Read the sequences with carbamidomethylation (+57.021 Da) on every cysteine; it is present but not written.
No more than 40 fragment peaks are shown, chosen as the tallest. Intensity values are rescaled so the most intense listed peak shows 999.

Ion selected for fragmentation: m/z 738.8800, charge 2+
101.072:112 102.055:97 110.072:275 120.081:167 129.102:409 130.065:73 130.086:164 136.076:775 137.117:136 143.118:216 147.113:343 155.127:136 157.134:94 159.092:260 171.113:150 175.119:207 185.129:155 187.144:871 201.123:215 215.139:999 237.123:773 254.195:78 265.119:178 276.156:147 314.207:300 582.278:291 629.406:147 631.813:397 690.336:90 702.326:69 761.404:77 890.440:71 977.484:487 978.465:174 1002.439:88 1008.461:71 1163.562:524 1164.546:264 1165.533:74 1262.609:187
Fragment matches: imm(E) at 102.06 | y1-18 at 129.10 | y1-17 at 130.09 | y1 at 147.11 | imm(W) at 159.09 | a2 at 187.14 | b2 at 215.14 | y2 at 276.16 | b3 at 314.21 | y9(2+) at 582.28 | y10(2+) at 631.81 | y6 at 761.40 | y7 at 890.44 | y8 at 977.48 | y9 at 1163.56 | y10 at 1262.61
Assignment: TLVWSEKEQ[Deamidated]VEK
Estimated confidence: almost certain
Formula: C66H105N15O23
Calculated monoisotopic mass: 1475.7508 Da
From protein: Leukotriene A-4 hydrolase (LTA4H, P09960)
Protein's organism: Homo sapiens
Order not fixed by the main ion series: T1-L2, K7-V10

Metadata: organism=Homo sapiens. Conditions of this sample: material: formalin-fixed paraffin-embedded tumor tissue; clinical group: diffuse large B-cell lymphoma; mixed: patient tumor and super-SILAC cell line standard; extract: tryptic peptides, strong anion exchange fractionation. The peptides come from proteins digested with trypsin. Fragment ions were generated by HCD.